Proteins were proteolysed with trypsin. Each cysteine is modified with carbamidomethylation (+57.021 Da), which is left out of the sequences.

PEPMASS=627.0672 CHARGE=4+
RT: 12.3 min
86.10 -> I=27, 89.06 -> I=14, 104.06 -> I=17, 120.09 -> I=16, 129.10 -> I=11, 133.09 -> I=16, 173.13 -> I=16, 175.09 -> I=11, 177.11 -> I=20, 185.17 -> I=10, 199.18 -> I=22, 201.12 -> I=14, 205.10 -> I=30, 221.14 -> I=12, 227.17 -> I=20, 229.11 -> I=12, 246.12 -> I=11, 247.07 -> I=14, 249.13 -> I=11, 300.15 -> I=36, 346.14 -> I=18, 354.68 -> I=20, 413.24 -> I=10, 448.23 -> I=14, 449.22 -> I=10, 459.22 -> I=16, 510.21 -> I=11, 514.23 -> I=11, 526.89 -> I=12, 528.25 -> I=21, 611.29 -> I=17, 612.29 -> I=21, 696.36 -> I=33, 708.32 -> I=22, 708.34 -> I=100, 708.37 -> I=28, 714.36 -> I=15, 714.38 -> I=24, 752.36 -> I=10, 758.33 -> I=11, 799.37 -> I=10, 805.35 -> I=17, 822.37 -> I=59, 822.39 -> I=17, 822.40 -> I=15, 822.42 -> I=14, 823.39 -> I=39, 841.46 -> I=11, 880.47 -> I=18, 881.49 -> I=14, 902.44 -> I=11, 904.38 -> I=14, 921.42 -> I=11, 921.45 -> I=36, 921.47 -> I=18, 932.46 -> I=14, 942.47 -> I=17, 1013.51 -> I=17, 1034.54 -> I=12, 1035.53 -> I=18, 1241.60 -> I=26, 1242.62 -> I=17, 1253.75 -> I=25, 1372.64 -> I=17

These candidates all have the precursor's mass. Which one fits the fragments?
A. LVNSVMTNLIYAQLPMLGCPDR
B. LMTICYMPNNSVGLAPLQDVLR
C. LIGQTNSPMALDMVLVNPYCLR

Answer: C (LIGQTNSPMALDMVLVNPYCLR).

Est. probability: 0.99
Assigned peaks: 199.18 (a2); 227.17 (b2); 346.14 (internal DMV); 354.68 (y5 2+); 448.23 (y3); 459.22 (internal LDMV); 528.25 (internal PMALD); 611.29 (y4); 696.36 (b7-H2O); 708.34 (y5); 714.38 (b7); 805.35 (y6-NH3); 822.39 (y6); 921.45 (y7); 942.47 (b9); 1013.51 (b10); 1034.54 (y8); 1241.60 (b12); 1372.64 (b13)